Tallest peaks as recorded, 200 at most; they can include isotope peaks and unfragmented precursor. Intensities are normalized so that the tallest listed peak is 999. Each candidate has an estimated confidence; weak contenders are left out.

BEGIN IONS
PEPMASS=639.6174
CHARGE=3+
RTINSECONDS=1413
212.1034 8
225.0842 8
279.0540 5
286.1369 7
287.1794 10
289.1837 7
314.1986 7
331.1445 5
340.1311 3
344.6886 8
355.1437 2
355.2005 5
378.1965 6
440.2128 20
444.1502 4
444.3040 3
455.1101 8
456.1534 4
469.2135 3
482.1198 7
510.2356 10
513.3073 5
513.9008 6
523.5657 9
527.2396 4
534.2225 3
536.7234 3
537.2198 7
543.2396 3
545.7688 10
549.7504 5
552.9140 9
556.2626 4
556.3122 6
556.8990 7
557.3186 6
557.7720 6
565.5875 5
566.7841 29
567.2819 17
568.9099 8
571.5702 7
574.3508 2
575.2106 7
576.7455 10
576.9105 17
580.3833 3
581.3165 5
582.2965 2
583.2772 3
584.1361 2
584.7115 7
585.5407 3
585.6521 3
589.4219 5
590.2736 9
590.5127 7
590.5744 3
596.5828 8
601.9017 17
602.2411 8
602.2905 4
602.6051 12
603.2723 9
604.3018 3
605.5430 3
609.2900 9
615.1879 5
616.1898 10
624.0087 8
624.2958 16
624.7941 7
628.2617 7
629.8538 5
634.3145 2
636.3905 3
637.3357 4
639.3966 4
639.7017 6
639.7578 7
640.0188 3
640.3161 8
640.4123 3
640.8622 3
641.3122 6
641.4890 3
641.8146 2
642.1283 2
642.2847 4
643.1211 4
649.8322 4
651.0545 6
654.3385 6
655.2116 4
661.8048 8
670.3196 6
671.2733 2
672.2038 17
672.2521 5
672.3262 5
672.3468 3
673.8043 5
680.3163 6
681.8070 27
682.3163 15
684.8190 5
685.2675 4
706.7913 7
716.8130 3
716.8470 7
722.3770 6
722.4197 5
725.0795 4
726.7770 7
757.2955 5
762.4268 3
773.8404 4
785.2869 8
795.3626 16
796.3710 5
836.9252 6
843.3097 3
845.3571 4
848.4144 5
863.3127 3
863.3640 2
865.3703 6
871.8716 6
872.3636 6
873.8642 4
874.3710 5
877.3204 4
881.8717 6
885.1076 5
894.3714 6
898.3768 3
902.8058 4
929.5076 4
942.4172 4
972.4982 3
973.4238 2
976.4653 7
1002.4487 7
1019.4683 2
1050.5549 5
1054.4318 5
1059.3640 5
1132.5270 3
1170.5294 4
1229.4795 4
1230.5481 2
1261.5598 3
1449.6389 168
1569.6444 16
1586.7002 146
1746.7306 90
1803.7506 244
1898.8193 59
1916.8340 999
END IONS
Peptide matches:
1) IGC[Carbamidomethyl]HSDDLGNC[Carbamidomethyl]DELRR - 99%
Mods: carbamidomethylation on C3 and carbamidomethylation on C11; Theoretical neutral mass: 1915.8265 Da; Share of listed intensity explained: 70%; Backbone bonds with an ion: 12 of 15; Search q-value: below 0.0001; Observed mass: 1915.830 Da; Residues whose order the peaks leave open: G9-C11, L14-R15
Annotation: y4(2+) at 287.1794, b3 at 331.1445, y5(2+) at 344.6886, y3 at 444.3040, y8(2+) at 510.2356, b5-H2O at 537.2198, y9-H2O(2+) at 557.7720, y9(2+) at 566.7841, y9(2+) M+1 at 567.2819, y10(2+) at 624.2958, y10(2+) M+1 at 624.7941, y11(2+) at 681.8070, y12-NH3(2+) at 716.8130, a7 at 757.2955, b7 at 785.2869, b15(2+) at 871.8716, y14(2+) at 873.8642, y14(2+) M+1 at 874.3710, b8 at 898.3768, y8-NH3 at 1002.4487, y8 at 1019.4683, b11 at 1229.4795, y10-NH3 at 1230.5481, y12 at 1449.6389, y13 at 1586.7002, y14 at 1746.7306, y15 at 1803.7506, precursor at 1916.8340

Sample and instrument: Sample organism: Adineta vaga. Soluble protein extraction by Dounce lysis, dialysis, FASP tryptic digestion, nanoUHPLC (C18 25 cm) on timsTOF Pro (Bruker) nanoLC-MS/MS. Recorded for this sample: material: whole animal soluble protein extract. Digestion of the proteins employed trypsin. Data acquired on timsTOF Pro.